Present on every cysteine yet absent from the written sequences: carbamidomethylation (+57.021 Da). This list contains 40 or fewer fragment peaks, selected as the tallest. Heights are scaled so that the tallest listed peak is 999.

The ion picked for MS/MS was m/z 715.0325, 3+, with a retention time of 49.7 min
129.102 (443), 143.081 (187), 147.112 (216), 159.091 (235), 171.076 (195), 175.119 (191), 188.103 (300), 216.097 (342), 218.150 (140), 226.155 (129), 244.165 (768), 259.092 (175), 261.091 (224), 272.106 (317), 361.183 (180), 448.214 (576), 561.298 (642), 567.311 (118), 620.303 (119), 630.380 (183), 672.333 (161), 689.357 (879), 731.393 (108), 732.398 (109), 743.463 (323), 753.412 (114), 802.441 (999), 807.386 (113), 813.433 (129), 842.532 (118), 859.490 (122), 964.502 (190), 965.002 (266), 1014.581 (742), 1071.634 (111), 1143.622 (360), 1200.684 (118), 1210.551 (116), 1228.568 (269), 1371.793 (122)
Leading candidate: EEVKVEVEDGNILQISGER
Confidence: very strong
Alternatives: none
PTMs: none
Error: -2.2 ppm
Matched intensity: 43%
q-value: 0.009
Neutral mass: 2142.076 Da
Peaks accounted for: 802.44 is y7, 689.36 is y6, 561.30 is y5, 448.21 is y4, 216.10 is y4-17^2+, 1228.57 is b11, 175.12 is y1, 361.18 is y3, 259.09 is b2, 672.33 is y6-17, 813.43 is b7, 567.31 is b5-18, 1210.55 is b11-18

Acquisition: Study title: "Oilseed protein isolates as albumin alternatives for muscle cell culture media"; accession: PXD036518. Conditions of this sample: organism: Brassica napus; material: rapeseed protein isolate; extract: alkaline extraction, acid precipitation, soluble at pH 7.2, ultrafiltration 3 kDa. Proteins were subjected to digestion with trypsin. Instrument = Orbitrap Exploris 480; fragmentation = HCD.